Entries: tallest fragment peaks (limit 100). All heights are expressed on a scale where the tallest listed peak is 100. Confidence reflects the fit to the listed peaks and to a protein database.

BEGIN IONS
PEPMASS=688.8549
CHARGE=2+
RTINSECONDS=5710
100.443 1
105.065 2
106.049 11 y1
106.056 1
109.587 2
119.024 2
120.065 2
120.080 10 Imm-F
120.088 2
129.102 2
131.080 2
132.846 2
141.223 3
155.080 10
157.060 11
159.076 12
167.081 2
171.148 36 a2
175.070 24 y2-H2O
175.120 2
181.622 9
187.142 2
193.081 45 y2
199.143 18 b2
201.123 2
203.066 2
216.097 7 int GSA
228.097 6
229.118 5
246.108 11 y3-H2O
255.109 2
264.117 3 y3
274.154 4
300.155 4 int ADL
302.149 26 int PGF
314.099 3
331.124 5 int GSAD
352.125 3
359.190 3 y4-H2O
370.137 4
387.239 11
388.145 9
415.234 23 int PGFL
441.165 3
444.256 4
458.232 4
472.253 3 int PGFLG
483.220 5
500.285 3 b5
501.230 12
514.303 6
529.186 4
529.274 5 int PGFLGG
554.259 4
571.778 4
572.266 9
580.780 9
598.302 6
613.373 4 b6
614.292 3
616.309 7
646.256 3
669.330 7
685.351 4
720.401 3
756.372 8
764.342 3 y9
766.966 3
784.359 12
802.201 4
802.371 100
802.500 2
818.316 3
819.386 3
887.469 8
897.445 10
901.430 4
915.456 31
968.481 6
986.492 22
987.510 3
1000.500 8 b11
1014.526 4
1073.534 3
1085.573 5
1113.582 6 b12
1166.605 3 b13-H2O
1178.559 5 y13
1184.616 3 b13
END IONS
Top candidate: VVPGFLGGSADLASS
Probability correct: 99%
Mods: none
Calculated mass: 1375.6983 Da
Explained intensity: 37%
Residues whose order the peaks leave open: P3-F5, G7-D11

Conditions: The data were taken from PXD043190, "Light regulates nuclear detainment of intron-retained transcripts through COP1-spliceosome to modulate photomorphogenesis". Origin (species): Arabidopsis thaliana. Conditions of this sample: genotype: DCS2 overexpression (YFP tag); treatment: immunoprecipitation bait DCS2 (YFP tag). The protein sample was treated with trypsin for digestion. Precursors were fragmented using HCD; instrument: Orbitrap Fusion.